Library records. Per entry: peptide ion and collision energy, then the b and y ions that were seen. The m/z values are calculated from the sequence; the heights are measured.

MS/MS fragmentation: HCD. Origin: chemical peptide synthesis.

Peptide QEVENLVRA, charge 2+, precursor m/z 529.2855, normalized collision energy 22
(246.156,67) <y2>
(258.108,48) <b2>
(345.224,60) <y3>
(351.201,14) <y6(2+)>
(357.177,15) <b3>
(400.735,34) <y7(2+)>
(458.309,39) <y4>
(572.352,67) <y5>
(701.394,100) <y6>
(800.462,91) <y7>

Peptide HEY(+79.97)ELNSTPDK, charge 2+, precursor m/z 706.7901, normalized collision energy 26
(147.113,15) <y1>
(262.140,6) <y2>
(267.109,30) <b2>
(359.193,100) <y3>
(433.658,2) <b6(2+)>
(460.240,11) <y4>
(510.138,7) <b3>
(547.272,9) <y5>
(638.261,4) <y10(2+)>
(639.181,8) <b4>
(661.315,8) <y6>
(752.265,11) <b5>
(774.399,4) <y7>
(866.308,17) <b6>
(903.442,5) <y8>
(953.340,7) <b7>
(1054.388,21) <b8>
(1146.471,29) <y9>
(1266.467,9) <b10>
(1275.514,20) <y10>

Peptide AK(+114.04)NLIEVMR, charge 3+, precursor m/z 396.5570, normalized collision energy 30
(175.119,26) <y1>
(203.118,1) <y3(2+)>
(306.159,12) <y2>
(314.182,8) <b2>
(405.228,25) <y3>
(428.225,25) <b3>
(534.270,100) <y4>
(541.309,30) <b4>
(647.354,18) <y5>
(654.393,2) <b5>
(874.482,1) <y7>

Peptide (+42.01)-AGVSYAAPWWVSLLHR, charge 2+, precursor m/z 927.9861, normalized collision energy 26
(175.119,21) <y1>
(270.145,37) <b3>
(312.178,7) <y2>
(357.177,20) <b4>
(425.262,7) <y3>
(520.240,21) <b5>
(591.277,69) <b6>
(597.333,19) <y9(2+)>
(625.378,43) <y5>
(632.851,9) <y10(2+)>
(662.314,25) <b7>
(724.446,16) <y6>
(749.901,9) <y12(2+)>
(793.417,30) <y13(2+)>
(871.462,17) <y15(2+)>
(910.526,10) <y7>
(1193.658,100) <y9>
(1264.695,26) <y10>
(1335.732,15) <y11>
(1498.795,7) <y12>

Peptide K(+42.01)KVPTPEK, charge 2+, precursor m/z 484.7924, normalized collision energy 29
(147.113,45) <y1>
(276.155,11) <y2>
(299.208,64) <b2>
(347.218,6) <b6(2+)>
(373.208,97) <y3>
(398.276,100) <b3>
(399.740,3) <y7(2+)>
(411.740,4) <b7(2+)>
(474.256,11) <y4>
(495.329,4) <b4>
(571.309,89) <y5>
(596.377,32) <b5>
(670.377,85) <y6>
(693.429,2) <b6>
(798.472,19) <y7>
(822.472,21) <b7>

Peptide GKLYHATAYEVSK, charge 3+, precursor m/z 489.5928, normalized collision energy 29
(147.113,39) <y1>
(186.124,57) <b2>
(234.145,42) <y2>
(299.208,12) <b3>
(300.169,76) <b5(2+)>
(313.163,5) <y5(2+)>
(333.213,24) <y3>
(335.687,36) <b6(2+)>
(348.682,2) <y6(2+)>
(386.211,19) <b7(2+)>
(399.206,5) <y7(2+)>
(421.730,9) <b8(2+)>
(434.724,2) <y8(2+)>
(462.256,21) <y4>
(503.254,91) <y9(2+)>
(567.783,23) <b10(2+)>
(584.785,36) <y10(2+)>
(599.330,27) <b5>
(617.317,6) <b11(2+)>
(625.319,27) <y5>
(641.327,100) <y11(2+)>
(660.833,15) <b12(2+)>
(696.356,33) <y6>
(705.375,1) <y12(2+)>
(797.404,41) <y7>
(842.452,5) <b8>
(868.441,29) <y8>
(1005.500,7) <y9>
(1134.558,7) <b10>

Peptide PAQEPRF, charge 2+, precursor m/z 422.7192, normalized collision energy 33
(166.086,21) <y1>
(169.097,21) <b2>
(297.156,12) <b3>
(419.240,77) <y3>
(548.283,13) <y4>
(676.341,64) <y5>
(747.378,100) <y6>

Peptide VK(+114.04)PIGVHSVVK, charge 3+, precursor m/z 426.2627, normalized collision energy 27
(147.113,27) <y1>
(173.128,7) <y3(2+)>
(246.181,6) <y2>
(285.174,18) <y5(2+)>
(305.190,5) <b5(2+)>
(334.708,2) <y6(2+)>
(342.214,16) <b2>
(363.219,4) <y7(2+)>
(419.761,9) <y8(2+)>
(423.253,4) <b7(2+)>
(432.282,14) <y4>
(466.769,12) <b8(2+)>
(468.287,100) <y9(2+)>
(516.303,10) <b9(2+)>
(552.350,3) <b4>
(565.838,7) <b10(2+)>
(569.341,16) <y5>
(589.356,24) <y10(2+)>
(609.372,9) <b5>
(708.440,7) <b6>
(725.430,36) <y7>
(838.515,10) <y8>
(935.567,6) <y9>

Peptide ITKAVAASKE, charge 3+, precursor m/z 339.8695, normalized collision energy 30
(148.060,22) <y1>
(215.139,9) <b2>
(276.155,92) <y2>
(363.187,97) <y3>
(402.235,23) <y8(2+)>
(414.271,23) <b4>
(434.225,77) <y4>
(452.759,19) <y9(2+)>
(505.262,88) <y5>
(513.340,9) <b5>
(604.330,36) <y6>
(675.367,100) <y7>

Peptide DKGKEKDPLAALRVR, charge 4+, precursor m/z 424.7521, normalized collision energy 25
(175.119,2) <y1>
(244.129,3) <b2>
(299.199,19) <y8(3+)>
(337.542,2) <y9(3+)>
(343.227,5) <y6(2+)>
(343.695,13) <b6(2+)>
(380.240,2) <y10(3+)>
(399.769,5) <y7(2+)>
(401.209,37) <b7(2+)>
(448.295,100) <y8(2+)>
(465.953,1) <y12(3+)>
(484.960,60) <y13(3+)>
(505.809,15) <y9(2+)>
(527.658,2) <y14(3+)>
(558.288,5) <b5>
(569.856,2) <y10(2+)>
(634.378,2) <y11(2+)>
(686.383,1) <b6>
(801.410,2) <b7>

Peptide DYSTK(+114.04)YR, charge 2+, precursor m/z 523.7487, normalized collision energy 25
(175.119,4) <y1>
(279.098,28) <b2>
(338.182,16) <y2>
(341.188,2) <y4(2+)>
(366.130,7) <b3>
(384.704,18) <y5(2+)>
(466.235,8) <y6(2+)>
(580.320,13) <y3>
(681.368,27) <y4>
(709.315,3) <b5>
(768.400,100) <y5>
(872.378,2) <b6>

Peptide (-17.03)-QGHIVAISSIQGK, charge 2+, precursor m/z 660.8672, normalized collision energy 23
(147.113,4) <y1>
(204.134,16) <y2>
(306.120,32) <b3>
(332.193,10) <y3>
(419.204,60) <b4>
(518.272,69) <b5>
(532.309,9) <y5>
(576.840,13) <y11(2+)>
(589.309,40) <b6>
(619.341,51) <y6>
(702.393,28) <b7>
(732.425,30) <y7>
(789.425,7) <b8>
(803.462,100) <y8>
(902.531,69) <y9>
(1015.615,12) <y10>
(1117.600,11) <b11>

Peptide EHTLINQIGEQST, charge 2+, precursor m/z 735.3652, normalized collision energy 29
(120.066,35) <y1>
(207.098,76) <y2>
(267.109,68) <b2>
(335.156,56) <y3>
(354.687,8) <b6(2+)>
(368.156,55) <b3>
(418.717,34) <b7(2+)>
(475.259,13) <b8(2+)>
(481.241,70) <b4>
(503.769,15) <b9(2+)>
(521.220,19) <y5>
(568.291,11) <b10(2+)>
(594.325,83) <b5>
(632.320,6) <b11(2+)>
(634.304,21) <y6>
(675.836,12) <b12(2+)>
(708.367,37) <b6>
(762.363,5) <y7>
(836.426,100) <b7>
(876.406,7) <y8>
(949.510,88) <b8>
(989.490,9) <y9>
(1006.532,27) <b9>
(1135.574,42) <b10>
(1263.633,19) <b11>

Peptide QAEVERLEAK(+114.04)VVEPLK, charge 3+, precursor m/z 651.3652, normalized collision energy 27
(147.113,31) <y1>
(200.103,16) <b2>
(260.197,6) <y2>
(329.146,7) <b3>
(357.250,49) <y3>
(463.787,15) <y7(2+)>
(486.292,13) <y4>
(499.306,11) <y8(2+)>
(585.361,38) <y5>
(684.429,43) <y6>
(698.420,24) <y11(2+)>
(762.941,50) <y12(2+)>
(798.423,100) <b13(2+)>
(812.475,51) <y13(2+)>
(826.442,7) <b7>
(876.996,89) <y14(2+)>
(903.491,25) <b15(2+)>
(912.515,42) <y15(2+)>
(926.567,7) <y7>
(997.604,15) <y8>
(1026.521,24) <b9>